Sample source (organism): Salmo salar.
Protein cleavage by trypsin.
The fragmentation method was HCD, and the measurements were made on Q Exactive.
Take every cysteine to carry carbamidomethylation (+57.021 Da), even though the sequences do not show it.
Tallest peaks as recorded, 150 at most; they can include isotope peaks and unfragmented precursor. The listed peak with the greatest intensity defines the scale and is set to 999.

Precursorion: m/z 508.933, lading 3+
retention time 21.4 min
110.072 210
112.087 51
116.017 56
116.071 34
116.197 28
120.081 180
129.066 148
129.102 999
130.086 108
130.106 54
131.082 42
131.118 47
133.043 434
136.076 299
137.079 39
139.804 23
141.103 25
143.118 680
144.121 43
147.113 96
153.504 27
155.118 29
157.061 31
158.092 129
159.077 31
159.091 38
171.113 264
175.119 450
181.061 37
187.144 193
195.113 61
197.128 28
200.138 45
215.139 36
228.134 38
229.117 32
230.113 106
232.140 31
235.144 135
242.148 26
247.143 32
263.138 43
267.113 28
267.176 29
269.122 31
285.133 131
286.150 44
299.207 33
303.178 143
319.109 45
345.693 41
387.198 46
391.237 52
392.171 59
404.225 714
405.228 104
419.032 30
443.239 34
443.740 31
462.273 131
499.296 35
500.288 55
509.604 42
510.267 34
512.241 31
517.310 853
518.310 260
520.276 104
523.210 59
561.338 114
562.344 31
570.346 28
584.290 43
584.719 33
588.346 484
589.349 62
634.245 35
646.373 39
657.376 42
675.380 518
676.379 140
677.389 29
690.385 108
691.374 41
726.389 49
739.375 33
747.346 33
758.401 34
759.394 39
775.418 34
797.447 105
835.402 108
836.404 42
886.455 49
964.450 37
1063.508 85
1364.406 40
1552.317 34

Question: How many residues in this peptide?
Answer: 13 amino acid residues.

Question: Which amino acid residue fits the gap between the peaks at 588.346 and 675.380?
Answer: The distance between the peaks is 87.034, which fits the residue mass of serine (S), 87.032.

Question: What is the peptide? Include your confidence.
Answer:
#1 AVKYVECSALTQR [confident]

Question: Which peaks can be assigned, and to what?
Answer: {"112.087": "imm(R-NH3)", "131.082": "int. SA-CO", "133.043": "imm(C(cam))", "136.076": "imm(Y)", "137.079": "imm(Y) isotope", "141.103": "b3-H2O++", "143.118": "a2", "144.121": "a2 isotope", "158.092": "y1-NH3", "159.077": "int. SA", "171.113": "b2", "175.119": "y1", "187.144": "int. LT-CO", "197.128": "int. LT-H2O", "215.139": "int. LT", "229.117": "int. VE", "230.113": "int. TQ", "235.144": "int. YV-CO", "263.138": "int. YV", "286.150": "y2-NH3", "299.207": "b3", "303.178": "y2", "319.109": "int. CSA", "345.693": "b6++", "387.198": "y3-NH3", "404.225": "y3", "405.228": "y3 isotope", "462.273": "b4", "499.296": "y4-H2O", "500.288": "y4-NH3", "517.310": "y4", "518.310": "y4 isotope", "520.276": "int. KYVE", "561.338": "b5", "562.344": "b5 isotope", "588.346": "y5", "589.349": "y5 isotope", "657.376": "y6-H2O", "675.380": "y6", "676.379": "y6 isotope", "677.389": "y6 2nd isotope", "690.385": "b6", "835.402": "y7", "836.404": "y7 isotope", "964.450": "y8", "1063.508": "y9"}

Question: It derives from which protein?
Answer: Cell division control protein 42 homolog (LOC106588426, A0A1S3PYV5), residues 166 to 178 (shared; other genes: 3).